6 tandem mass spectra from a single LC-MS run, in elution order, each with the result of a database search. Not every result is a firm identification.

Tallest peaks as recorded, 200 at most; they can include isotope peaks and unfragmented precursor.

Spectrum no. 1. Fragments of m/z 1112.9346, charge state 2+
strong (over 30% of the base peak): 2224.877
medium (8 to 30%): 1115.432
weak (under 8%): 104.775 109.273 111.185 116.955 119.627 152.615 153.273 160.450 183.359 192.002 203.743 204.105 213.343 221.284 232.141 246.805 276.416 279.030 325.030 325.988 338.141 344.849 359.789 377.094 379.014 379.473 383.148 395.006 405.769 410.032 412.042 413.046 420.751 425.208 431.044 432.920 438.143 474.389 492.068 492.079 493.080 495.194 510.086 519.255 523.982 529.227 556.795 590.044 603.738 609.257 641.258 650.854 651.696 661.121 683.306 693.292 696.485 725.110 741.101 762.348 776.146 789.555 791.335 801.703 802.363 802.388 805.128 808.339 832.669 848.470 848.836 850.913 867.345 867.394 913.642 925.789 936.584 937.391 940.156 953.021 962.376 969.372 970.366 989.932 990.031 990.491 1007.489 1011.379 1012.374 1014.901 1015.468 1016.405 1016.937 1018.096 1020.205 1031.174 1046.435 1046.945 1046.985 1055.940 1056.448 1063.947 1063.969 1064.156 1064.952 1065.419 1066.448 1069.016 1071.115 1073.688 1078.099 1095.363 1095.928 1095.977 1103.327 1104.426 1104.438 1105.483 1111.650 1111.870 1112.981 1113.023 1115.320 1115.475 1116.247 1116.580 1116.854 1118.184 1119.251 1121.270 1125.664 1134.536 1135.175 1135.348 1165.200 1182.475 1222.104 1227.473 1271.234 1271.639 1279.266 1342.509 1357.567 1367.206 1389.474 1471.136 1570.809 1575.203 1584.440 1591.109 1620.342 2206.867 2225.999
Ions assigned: 232.141 -> y2, 338.141 -> b3-NH3, 519.255 -> y5, 529.227 -> b5, 609.257 -> b6-NH3, 683.306 -> b7, 802.363 -> y8, 848.836 -> y20++, 867.345 -> b10-NH3, 969.372 -> y9, 1063.947 -> prec-H3PO4++, 1104.426 -> prec-NH3++, 1227.473 -> y13, 2224.877 -> prec
Putative IDs:
- QPESSPGGGSGGGGGSS(+79.97)PGEADTGR, probability 40%
- QPESSPGGGSGGGGGS(+79.97)SPGEADTGR, probability 10%
- QPESSPGGGS(+79.97)GGGGGSSPGEADTGR, probability 5%
Localization is not certain.

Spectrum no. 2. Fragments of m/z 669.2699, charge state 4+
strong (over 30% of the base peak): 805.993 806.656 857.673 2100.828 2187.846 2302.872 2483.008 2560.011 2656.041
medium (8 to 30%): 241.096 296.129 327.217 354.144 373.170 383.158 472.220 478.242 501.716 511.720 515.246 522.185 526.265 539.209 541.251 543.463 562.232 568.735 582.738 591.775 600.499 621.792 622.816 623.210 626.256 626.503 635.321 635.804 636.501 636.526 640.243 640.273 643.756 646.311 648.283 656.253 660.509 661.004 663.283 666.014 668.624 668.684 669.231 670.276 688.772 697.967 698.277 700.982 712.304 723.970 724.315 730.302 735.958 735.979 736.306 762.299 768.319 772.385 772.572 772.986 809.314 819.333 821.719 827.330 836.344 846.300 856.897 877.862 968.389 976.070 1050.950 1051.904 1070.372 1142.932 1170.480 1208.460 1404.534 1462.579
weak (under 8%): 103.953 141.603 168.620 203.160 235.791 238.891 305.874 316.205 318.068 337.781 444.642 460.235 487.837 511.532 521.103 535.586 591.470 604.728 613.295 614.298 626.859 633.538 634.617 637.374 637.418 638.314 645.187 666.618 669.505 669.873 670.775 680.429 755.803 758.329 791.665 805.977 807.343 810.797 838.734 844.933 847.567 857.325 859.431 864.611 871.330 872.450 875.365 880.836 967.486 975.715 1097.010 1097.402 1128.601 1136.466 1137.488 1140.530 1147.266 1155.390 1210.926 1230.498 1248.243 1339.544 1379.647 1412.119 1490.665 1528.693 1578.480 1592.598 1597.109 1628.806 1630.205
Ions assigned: 241.096 -> b3-H2O, 373.170 -> y6-H2O++, 526.265 -> internal PGKQD, 541.251 -> b11-H3PO4++, 568.735 -> y9++, 591.775 -> b12-H3PO4++, 626.503 -> y21++++, 688.772 -> y11-H2O++, 805.993 -> y20+++, 827.330 -> b15++, 875.365 -> y7-NH3, 1136.466 -> y9, 1142.932 -> b20++, 1592.598 -> y13-H2O, 2187.846 -> y18, 2302.872 -> y19, 2560.011 -> y22
Putative IDs:
- NGSLDS(+79.97)PGKQDTEEDEEEDEKDK, probability 70%
- NGS(+79.97)LDSPGKQDTEEDEEEDEKDK, probability 15%
Localization is not certain.

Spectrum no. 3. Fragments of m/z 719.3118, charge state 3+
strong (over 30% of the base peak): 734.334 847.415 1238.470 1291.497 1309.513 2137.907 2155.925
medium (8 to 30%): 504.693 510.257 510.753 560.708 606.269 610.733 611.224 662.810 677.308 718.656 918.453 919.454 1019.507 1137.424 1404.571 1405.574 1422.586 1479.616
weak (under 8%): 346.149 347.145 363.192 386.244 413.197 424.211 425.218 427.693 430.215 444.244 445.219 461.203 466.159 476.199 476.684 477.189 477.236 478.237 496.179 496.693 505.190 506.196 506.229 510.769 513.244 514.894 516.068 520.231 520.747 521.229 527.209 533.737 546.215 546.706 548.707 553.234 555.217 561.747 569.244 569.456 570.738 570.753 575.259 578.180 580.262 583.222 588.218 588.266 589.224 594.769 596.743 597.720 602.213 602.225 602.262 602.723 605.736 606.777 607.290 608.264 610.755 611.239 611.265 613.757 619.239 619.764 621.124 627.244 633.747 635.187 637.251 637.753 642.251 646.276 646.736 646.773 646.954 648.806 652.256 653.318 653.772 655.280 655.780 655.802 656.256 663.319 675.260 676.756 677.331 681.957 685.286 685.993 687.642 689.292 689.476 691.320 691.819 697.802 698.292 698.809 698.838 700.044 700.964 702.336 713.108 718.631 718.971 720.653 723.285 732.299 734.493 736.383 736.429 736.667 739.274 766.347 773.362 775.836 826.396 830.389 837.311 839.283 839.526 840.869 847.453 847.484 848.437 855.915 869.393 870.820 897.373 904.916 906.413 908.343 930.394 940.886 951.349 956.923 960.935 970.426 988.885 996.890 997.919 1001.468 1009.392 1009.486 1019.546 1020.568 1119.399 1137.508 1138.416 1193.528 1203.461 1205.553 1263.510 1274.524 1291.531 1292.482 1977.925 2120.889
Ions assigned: 363.192 -> y3, 424.211 -> y8++, 477.236 -> y4, 496.179 -> b9-NH3++, 504.693 -> b9++, 505.190 -> b9++ iso1, 510.257 -> y10++, 513.244 -> b5-H3PO4, 520.231 -> b10-H3PO4++, 527.209 -> internal PENGE, 560.708 -> b10-NH3++, 570.753 -> b11-H3PO4++, 583.222 -> a5, 588.266 -> y5-H2O, 594.769 -> y12-NH3++, 606.269 -> y5, 610.733 -> b11-H2O++, 611.224 -> b5, 611.239 -> b11-H2O++ iso1, 646.736 -> b12-NH3++, 662.810 -> b13-H3PO4++, 677.308 -> y6, 691.320 -> b14-H3PO4++, 691.819 -> b14-H3PO4++ iso1, 734.334 -> y7, 773.362 -> y15++, 775.836 -> b15++, 830.389 -> y8-NH3, 837.311 -> b7, 847.415 -> y8, 897.373 -> b17++, 918.453 -> y9, 919.454 -> y9 iso1, 940.886 -> b18++, 951.349 -> b8, 996.890 -> b19-NH3++, 1019.507 -> y10, 1119.399 -> b10-H2O, 1137.424 -> b10, 1205.553 -> y12, 1238.470 -> b11, 1291.497 -> b12-H2O, 1292.482 -> b12-NH3, 1309.513 -> b12, 1404.571 -> b13-H2O, 1405.574 -> b13-H2O iso1, 1422.586 -> b13, 1479.616 -> b14, 2155.925 -> prec
Putative IDs:
- TGRDT(+79.97)PENGETAIGAENSEK, probability 85%
- T(+79.97)GRDTPENGETAIGAENSEK, probability 15%
Localization is not certain.
Order not fixed by the main ion series: T1-T5, P6-E7, E19-K20

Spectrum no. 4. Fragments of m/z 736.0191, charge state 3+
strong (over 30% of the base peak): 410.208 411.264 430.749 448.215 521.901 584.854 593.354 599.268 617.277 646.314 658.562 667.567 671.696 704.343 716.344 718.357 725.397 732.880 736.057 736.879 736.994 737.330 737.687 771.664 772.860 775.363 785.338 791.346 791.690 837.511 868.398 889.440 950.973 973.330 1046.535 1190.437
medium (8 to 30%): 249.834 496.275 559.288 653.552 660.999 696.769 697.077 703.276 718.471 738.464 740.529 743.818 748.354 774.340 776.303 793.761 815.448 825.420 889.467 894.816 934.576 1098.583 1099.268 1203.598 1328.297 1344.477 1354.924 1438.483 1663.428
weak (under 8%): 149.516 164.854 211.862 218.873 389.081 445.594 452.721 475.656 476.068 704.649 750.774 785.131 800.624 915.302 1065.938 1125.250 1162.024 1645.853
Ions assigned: 559.288 -> y5, 646.314 -> y6, 716.344 -> b13++, 775.363 -> y7, 1098.583 -> y10
Putative IDs:
- SDSQQAVKS(+79.97)PPLLESPDATR, probability 40%
- S(+79.97)DSQQAVKSPPLLESPDATR, probability 10%
- SDS(+79.97)QQAVKSPPLLESPDATR, probability 10%
Localization is not certain.

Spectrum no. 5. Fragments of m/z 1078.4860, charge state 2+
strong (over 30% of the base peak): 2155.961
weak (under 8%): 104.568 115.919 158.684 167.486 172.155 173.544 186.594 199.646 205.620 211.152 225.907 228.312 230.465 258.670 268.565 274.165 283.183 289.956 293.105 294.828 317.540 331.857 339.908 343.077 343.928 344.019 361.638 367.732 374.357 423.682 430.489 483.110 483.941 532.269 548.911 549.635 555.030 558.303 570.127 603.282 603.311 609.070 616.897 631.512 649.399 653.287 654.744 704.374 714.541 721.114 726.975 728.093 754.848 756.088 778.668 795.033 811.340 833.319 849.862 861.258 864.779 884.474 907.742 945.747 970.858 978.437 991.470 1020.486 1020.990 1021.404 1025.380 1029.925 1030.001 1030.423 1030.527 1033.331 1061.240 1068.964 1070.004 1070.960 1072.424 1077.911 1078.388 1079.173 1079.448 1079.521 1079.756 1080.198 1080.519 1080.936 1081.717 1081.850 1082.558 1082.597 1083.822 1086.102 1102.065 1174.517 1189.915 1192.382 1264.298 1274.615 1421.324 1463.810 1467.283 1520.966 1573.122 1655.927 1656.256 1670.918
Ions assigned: 532.269 -> y4, 603.311 -> y5, 884.474 -> y8, 1174.517 -> b11-H3PO4, 2155.961 -> prec
Putative IDs:
- KTDDVEAMSS(+79.97)QPALALDER, probability 35%
- KTDDVEAMS(+79.97)SQPALALDER, probability 20%
Localization is not certain.

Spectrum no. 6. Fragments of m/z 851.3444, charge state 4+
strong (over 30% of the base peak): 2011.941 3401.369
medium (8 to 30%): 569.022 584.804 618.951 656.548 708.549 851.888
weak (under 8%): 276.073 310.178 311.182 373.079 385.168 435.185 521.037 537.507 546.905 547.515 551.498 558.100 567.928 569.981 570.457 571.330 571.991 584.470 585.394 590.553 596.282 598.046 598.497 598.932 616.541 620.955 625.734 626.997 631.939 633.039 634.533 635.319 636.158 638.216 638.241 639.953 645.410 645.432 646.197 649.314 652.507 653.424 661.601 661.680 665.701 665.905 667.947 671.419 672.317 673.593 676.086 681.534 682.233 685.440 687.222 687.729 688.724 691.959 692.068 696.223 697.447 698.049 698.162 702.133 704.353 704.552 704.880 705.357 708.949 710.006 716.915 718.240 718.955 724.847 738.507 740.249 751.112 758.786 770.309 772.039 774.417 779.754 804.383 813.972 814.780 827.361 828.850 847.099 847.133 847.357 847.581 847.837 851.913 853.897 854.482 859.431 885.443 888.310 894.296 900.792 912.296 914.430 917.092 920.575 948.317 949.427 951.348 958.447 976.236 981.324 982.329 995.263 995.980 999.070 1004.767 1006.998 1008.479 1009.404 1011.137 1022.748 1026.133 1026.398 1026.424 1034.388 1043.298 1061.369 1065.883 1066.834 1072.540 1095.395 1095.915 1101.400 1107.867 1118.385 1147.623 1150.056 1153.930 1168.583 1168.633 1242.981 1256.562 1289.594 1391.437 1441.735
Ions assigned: 310.178 -> y2, 373.079 -> b3-H2O, 558.100 -> b4, 584.804 -> y10++, 687.222 -> b11-H2O++, 687.729 -> b11-H2O++ iso1, 696.223 -> b11++, 779.754 -> b13-NH3++, 814.780 -> b14-H2O++, 847.099 -> prec-NH3++++, 847.357 -> prec-NH3++++ iso1, 888.310 -> b15++, 894.296 -> b7-H2O, 912.296 -> b7, 914.430 -> y16++, 949.427 -> y17-NH3++, 981.324 -> b17++, 1004.767 -> y26+++, 1391.437 -> b11, 1441.735 -> y12, 2011.941 -> y18
Putative IDs:
- C(+57.02)DDS(+79.97)PRTPS(+79.97)NTPSAEADWSPGLELHPDYK, probability 30%
- C(+57.02)DDS(+79.97)PRTPSNT(+79.97)PSAEADWSPGLELHPDYK, probability 20%
- C(+57.02)DDS(+79.97)PRT(+79.97)PSNTPSAEADWSPGLELHPDYK, probability 20%
- C(+57.02)DDSPRT(+79.97)PS(+79.97)NTPSAEADWSPGLELHPDYK, probability 10%
Localization is not certain.

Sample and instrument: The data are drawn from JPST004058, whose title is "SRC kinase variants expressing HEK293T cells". The analysed material came from Homo sapiens. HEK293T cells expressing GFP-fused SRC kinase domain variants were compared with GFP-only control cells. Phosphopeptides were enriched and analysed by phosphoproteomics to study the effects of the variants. The sample: strain: HEK293T; material: cell lysate; extract: TiO2 phosphopeptide enrichment; genotype: GFP only (control). The protease used was trypsin.